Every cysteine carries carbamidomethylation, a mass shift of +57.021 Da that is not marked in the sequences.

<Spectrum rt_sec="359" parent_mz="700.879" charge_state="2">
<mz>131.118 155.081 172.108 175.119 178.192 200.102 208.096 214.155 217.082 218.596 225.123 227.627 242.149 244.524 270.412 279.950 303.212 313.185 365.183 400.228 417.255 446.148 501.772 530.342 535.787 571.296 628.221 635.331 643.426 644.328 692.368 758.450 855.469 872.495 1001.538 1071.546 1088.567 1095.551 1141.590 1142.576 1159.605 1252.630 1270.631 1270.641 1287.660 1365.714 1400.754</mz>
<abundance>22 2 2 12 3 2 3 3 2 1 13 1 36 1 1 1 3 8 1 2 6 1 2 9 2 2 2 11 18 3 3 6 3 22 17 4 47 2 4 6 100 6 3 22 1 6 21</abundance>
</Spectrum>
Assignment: LQASENDLLNKR
Conf.: 99%
Modified residues: none
Monoisotopic mass: 1399.7419 Da
Matched intensity: 87%
Bonds covered: 11 of 11
Observed mass: 1399.743 Da
Residues the ladder does not order: none
Peak annotations: {"172.11": "internal QA-CO", "175.12": "y1+", "200.10": "internal QA", "214.16": "a2+", "217.08": "internal SE", "225.12": "b2-NH3+", "242.15": "b2+", "303.21": "y2+", "313.19": "b3+", "400.23": "y3-NH3+", "417.26": "y3+", "446.15": "internal SEND", "530.34": "y4+", "535.79": "y9-H2O++", "571.30": "y10-H2O++", "635.33": "y11-H2O++", "643.43": "y5+", "644.33": "y11++", "692.37": "parent-NH3++", "758.45": "y6+", "855.47": "y7-NH3+", "872.50": "y7+", "1001.54": "y8+", "1071.55": "y9-NH3+", "1088.57": "y9+", "1141.59": "y10-H2O+", "1142.58": "y10-NH3+", "1159.61": "y10+", "1270.64": "y11-NH3+", "1287.66": "y11+", "1400.75": "parent+"}

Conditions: Proteins were digested with trypsin. Acquisition instrument: Orbitrap Fusion Lumos.